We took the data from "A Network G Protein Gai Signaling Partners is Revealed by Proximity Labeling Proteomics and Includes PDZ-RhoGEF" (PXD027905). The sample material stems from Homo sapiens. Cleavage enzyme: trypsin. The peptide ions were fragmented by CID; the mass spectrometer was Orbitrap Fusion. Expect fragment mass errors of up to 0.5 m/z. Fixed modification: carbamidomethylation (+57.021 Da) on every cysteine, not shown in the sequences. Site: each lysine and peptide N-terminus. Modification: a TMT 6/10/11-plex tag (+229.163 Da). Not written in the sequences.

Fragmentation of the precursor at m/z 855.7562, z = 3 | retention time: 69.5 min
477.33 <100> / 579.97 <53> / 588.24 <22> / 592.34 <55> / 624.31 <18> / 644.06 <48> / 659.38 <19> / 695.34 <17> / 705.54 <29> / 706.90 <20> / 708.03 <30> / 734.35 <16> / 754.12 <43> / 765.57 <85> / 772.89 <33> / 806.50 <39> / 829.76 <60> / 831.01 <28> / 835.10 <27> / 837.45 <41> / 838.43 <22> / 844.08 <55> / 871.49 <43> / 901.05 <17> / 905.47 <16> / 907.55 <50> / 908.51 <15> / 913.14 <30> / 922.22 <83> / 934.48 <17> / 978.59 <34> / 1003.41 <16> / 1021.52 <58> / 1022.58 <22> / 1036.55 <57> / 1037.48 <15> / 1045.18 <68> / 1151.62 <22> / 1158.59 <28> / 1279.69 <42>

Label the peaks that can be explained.
477.33 y2
765.57 b11^2
1045.18 b16^2
829.76 b12^2
1021.52 b7
1036.55 y7
592.34 y3
579.97 b8^2
907.55 y6
644.06 b9^2
871.49 b13-H2O^2
1279.69 y9
806.50 y5
978.59 b15-H2O^2
772.89 y11^2
708.03 b10^2
705.54 y4
1158.59 b8
1022.58 b7 isotope
1151.62 y8
588.24 b3-H2O
695.34 y10-H2O^2
734.35 b4
1003.41 b7-H2O
905.47 b6-NH3
908.51 y6 isotope
1037.48 y7 isotope

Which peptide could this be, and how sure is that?
ESCQSTVHQQDETTIDTK [0.99]

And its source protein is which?
RB1-inducible coiled-coil protein 1 (RB1CC1, Q8TDY2), residues 280 to 297.

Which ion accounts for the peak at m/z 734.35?
Assignment for m/z 734.35: b4, i.e. the first 4 residues (ESCQ), charge 1+.